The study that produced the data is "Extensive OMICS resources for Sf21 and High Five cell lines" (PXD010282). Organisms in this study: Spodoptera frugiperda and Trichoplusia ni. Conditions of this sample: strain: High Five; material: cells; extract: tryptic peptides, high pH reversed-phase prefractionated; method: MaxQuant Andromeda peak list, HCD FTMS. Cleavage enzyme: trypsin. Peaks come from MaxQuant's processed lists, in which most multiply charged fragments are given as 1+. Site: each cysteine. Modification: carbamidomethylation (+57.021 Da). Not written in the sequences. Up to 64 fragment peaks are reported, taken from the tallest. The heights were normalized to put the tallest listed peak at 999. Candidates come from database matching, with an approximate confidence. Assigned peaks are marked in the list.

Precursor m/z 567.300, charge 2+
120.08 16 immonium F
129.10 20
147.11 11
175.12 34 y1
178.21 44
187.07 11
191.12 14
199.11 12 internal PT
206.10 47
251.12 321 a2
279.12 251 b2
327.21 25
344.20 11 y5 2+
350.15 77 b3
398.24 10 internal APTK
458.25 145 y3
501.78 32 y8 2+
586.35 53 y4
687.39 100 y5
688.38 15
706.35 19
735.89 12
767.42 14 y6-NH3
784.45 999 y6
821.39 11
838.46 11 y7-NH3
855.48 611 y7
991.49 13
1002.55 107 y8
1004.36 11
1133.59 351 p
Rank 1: MFAPTKPWR
Estimated probability: 99%
Monoisotopic mass: 1132.5852 Da | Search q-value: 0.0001 | Measured neutral mass: 1132.585 Da